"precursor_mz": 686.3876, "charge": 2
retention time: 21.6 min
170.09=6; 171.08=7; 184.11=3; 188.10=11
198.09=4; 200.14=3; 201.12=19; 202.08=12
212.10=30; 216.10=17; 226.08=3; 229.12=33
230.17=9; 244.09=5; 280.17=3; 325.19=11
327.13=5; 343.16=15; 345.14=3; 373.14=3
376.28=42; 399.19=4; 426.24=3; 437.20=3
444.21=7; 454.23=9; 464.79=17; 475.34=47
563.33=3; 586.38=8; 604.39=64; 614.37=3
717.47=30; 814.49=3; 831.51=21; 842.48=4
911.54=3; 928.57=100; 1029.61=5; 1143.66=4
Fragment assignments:
376.28	y1+
475.34	y2+
604.39	y3+
717.47	y4+
831.51	y5+
928.57	y6+
464.79	y6++
1029.61	y7+
1143.66	y8+
229.12	b2+
343.16	b3+
444.21	b4+
586.38	y3-H2O+
814.49	y5-NH3+
911.54	y6-NH3+
563.33	y8-H2O++
201.12	a2+
184.11	internal PN-CO
188.10	internal NT-CO
198.09	internal NT-H2O
212.10	internal PN
216.10	internal NT
226.08	internal EN-H2O
244.09	internal EN
325.19	internal PNI
327.13	internal ENT-H2O
345.14	internal ENT
426.24	internal TPNI
454.23	internal PNIE
230.17	cleaved tag
Proposed sequence: VENTPNIEVK[+229.1629], probability 0.99
Modified residues: a TMT 6/10/11-plex tag on K10
Elemental formula: C57[13C]4H103N14[15N]O20
Error: -0.1 ppm
Intensity explained: 92%
Order taken from the database: V1-E2

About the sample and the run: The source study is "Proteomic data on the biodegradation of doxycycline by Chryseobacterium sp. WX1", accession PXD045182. Sample from Chryseobacterium sp. P567. The digestion used trypsin. Note that the data were acquired on Orbitrap Exploris 480 with HCD fragmentation.